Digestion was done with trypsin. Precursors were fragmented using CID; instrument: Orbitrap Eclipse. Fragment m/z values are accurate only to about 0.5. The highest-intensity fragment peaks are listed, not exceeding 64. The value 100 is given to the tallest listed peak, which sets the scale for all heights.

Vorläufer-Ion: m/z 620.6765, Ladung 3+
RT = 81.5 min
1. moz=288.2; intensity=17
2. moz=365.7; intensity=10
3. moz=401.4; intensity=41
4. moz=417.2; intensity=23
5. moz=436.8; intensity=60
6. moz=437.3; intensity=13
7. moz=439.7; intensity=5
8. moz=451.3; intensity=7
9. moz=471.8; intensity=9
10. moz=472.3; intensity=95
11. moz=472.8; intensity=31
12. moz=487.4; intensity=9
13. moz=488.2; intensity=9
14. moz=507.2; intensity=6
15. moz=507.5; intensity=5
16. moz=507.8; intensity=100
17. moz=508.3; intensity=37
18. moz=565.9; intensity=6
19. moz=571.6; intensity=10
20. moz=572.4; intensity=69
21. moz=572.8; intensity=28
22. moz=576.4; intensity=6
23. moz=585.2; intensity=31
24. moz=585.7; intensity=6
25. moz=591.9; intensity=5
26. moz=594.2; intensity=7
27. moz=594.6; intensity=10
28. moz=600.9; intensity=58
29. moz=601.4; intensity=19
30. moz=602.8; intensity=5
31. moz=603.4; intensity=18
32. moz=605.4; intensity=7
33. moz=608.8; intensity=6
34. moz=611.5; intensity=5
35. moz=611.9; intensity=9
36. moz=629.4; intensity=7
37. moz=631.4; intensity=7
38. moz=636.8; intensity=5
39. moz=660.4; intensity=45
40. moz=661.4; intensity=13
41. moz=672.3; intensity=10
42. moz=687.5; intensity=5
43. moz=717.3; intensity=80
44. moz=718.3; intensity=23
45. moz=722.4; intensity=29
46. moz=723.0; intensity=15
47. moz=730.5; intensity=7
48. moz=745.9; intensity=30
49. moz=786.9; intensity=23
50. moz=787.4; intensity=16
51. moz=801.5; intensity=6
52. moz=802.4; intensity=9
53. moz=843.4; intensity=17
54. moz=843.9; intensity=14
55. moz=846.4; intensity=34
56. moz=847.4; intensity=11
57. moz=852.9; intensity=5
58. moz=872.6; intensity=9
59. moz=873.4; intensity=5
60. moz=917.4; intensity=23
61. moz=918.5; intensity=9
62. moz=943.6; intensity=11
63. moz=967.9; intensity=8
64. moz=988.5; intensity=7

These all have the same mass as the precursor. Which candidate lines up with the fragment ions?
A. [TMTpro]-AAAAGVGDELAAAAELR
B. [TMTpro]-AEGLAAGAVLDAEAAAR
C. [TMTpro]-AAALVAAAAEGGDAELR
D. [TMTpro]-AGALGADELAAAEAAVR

Answer: C, [TMTpro]-AAALVAAAAEGGDAELR. Count of matched b and y ions: 10 for A, 0 for B, 16 for C and 3 for D.

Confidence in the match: 99%
Fragment matches: y2 (288.2); y3 (417.2); b8^2+ (472.3); b9^2+ (507.8); y12^2+ (565.9); b10^2+ (572.4); b11-H2O^2+ (591.9); b11^2+ (600.9); y5 (603.4); b12^2+ (629.4); b4 (631.4); y6 (660.4); y6 isotope (661.4); y14^2+ (672.3); y7 (717.3); y7 isotope (718.3); b14^2+ (722.4); b5 (730.5); b15^2+ (786.9); b6 (801.5); b16^2+ (843.4); y8 (846.4); y8 isotope (847.4); b7 (872.6); b7 isotope (873.4); y9 (917.4); y9 isotope (918.5); b8 (943.6); y10 (988.5)